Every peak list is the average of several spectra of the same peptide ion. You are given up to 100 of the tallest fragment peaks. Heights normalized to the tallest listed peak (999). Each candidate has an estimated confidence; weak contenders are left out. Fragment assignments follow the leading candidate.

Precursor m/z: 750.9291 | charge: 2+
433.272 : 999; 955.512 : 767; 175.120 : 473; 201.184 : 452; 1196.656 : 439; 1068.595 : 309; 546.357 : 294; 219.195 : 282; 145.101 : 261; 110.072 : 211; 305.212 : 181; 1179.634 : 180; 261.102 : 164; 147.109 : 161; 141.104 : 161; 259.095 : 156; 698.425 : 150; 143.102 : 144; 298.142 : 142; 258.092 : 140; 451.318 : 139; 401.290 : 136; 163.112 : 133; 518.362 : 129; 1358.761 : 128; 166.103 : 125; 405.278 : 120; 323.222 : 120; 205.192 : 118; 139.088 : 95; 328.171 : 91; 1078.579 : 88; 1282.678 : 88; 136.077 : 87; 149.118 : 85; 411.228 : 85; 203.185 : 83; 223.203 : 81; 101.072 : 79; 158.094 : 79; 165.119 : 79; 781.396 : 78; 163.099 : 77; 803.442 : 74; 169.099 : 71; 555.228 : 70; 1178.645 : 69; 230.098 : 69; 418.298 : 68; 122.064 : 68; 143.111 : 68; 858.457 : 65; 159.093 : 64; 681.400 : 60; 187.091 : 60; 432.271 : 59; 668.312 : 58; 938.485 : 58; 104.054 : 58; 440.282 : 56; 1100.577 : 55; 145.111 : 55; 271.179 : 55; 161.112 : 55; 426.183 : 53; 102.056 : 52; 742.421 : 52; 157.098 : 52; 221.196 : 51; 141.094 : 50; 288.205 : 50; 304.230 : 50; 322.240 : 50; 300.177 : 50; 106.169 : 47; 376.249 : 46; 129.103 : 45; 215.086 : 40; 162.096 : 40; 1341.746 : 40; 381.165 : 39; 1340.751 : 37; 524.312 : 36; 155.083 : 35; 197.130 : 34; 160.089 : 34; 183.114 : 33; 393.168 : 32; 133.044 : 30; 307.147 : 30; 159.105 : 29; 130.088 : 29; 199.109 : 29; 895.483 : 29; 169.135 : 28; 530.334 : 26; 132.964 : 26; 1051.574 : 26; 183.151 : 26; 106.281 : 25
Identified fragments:
| m/z | ion |
|---|---|
| 101.072 | immonium Q |
| 102.056 | immonium E |
| 133.044 | immonium C(cam) |
| 158.094 | y1-NH3 |
| 175.120 | y1 |
| 271.179 | y2-NH3 |
| 288.205 | y2 |
| 298.142 | int. PAE |
| 305.212 | tag ion |
| 401.290 | y3 |
| 405.278 | a1 |
| 411.228 | int. PAEL |
| 426.183 | int. PC(+57.02)PA |
| 433.272 | b1 |
| 518.362 | a2 |
| 524.312 | int. PAELL |
| 530.334 | y4 |
| 546.357 | b2 |
| 555.228 | int. PC(+57.02)PAE |
| 668.312 | int. PC(+57.02)PAEL |
| 681.400 | y6-NH3 |
| 698.425 | y6 |
| 742.421 | prec-NH3++ |
| 803.442 | b4 |
| 858.457 | y7 |
| 938.485 | y8-NH3 |
| 955.512 | y8 |
| 1051.574 | y9-NH3 |
| 1068.595 | y9 |
| 1100.577 | b7 |
Proposed peptides: {"(+304.21)-QLPC(+57.02)PAELLR": "confident"}
Elemental formula: C59[13C]7H113N18[15N]O18S | Calculated mass: 1499.8437 Da | Source protein: Tryptophanase (tnaA, P0A853) | Location: 410-419

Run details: Organism of origin: Escherichia coli. Ion dissociation was performed by HCD.